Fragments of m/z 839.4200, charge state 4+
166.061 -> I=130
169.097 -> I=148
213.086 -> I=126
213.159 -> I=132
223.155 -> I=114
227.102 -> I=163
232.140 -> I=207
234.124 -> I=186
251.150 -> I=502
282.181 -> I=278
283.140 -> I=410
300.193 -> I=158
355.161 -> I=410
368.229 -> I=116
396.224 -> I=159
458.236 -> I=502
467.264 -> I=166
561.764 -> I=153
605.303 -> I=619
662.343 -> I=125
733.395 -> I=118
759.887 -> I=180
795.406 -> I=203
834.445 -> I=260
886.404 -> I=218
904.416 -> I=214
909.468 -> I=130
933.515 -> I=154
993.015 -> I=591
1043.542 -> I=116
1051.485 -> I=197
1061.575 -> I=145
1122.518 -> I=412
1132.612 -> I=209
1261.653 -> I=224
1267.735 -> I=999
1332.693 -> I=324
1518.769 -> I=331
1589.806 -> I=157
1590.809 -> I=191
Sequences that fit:
1) LHPEQPDSFAFTPANLAWAEAQVTKFPEGR [99%]
Chemical formula: C154H224N40O45; Theoretical neutral mass: 3353.6469 Da; Precursor mass error: +1.2 ppm; Share of listed intensity explained: 79%; Backbone bonds with an ion: 18 of 29; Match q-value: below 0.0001; Species: Ruegeria pomeroyi; Residues whose order the peaks leave open: L1-H2, P3-Q5, P6-S8, P13-L16, K25-F26, P27-E28, G29-R30
Ions assigned:
166.061 -> I=130 ?
169.097 -> I=148 internal-PA
213.086 -> I=126 internal-PD
213.159 -> I=132 ?
223.155 -> I=114 a2+
227.102 -> I=163 internal-PE
232.140 -> I=207 y2+
234.124 -> I=186 ?
251.150 -> I=502 b2+
282.181 -> I=278 ?
283.140 -> I=410 internal-PAN
300.193 -> I=158 ?
355.161 -> I=410 internal-PEQ
368.229 -> I=116 ?
396.224 -> I=159 internal-PANL
458.236 -> I=502 y4+
467.264 -> I=166 y8++
561.764 -> I=153 b10++
605.303 -> I=619 b5+
662.343 -> I=125 y18+++
733.395 -> I=118 y6+
759.887 -> I=180 y13++
795.406 -> I=203 y14++
834.445 -> I=260 y7+
886.404 -> I=218 b8-H2O+
904.416 -> I=214 b8+
909.468 -> I=130 ?
933.515 -> I=154 y8+
993.015 -> I=591 y18++
1043.542 -> I=116 y19++
1051.485 -> I=197 b9+
1061.575 -> I=145 y9+
1122.518 -> I=412 b10+
1132.612 -> I=209 y10+
1261.653 -> I=224 y11+
1267.735 -> I=999 ?
1332.693 -> I=324 y12+
1518.769 -> I=331 y13+
1589.806 -> I=157 y14+
1590.809 -> I=191 y14+ M+1

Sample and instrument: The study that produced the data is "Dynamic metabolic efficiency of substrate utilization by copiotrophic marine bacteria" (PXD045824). The study's record names Alteromonas macleodii and Ruegeria pomeroyi DSS-3. The sample: strain: DSS-3; material: cells; medium: glucose + acetate. The sample was digested using trypsin. Tandem mass spectra were obtained on Orbitrap Fusion.